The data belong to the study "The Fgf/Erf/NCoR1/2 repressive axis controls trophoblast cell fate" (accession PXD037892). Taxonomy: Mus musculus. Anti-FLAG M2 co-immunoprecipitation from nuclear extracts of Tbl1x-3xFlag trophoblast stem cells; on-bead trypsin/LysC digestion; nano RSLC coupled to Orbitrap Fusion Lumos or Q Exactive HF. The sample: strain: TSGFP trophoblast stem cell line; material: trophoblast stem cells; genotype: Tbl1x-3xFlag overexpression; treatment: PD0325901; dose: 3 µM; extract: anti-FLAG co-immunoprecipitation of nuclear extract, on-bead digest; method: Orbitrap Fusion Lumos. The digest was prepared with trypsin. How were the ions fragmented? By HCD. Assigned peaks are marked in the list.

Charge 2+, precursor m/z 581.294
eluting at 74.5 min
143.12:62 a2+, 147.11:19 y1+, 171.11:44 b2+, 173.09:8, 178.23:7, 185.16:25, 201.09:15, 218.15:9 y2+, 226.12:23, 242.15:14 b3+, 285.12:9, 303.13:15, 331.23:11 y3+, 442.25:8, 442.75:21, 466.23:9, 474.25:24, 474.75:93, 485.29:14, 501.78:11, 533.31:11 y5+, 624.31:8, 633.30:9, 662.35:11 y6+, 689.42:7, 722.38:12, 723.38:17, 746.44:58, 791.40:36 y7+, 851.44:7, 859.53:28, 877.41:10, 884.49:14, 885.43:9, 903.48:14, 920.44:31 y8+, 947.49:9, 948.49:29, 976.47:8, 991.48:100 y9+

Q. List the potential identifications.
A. AVAEEEAMLAK (0.99)

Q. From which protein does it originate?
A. Histone-lysine N-methyltransferase 2B (Kmt2b, O08550), residues 396 to 406.

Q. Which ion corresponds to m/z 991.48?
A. It is y9+ at m/z 991.48: the last 9 residues (AEEEAMLAK), charge 1+.

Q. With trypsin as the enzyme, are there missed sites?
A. The peptide contains none.

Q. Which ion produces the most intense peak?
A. The peak at m/z 991.48 belongs to y9+, i.e. the last 9 residues (AEEEAMLAK), charge 1+.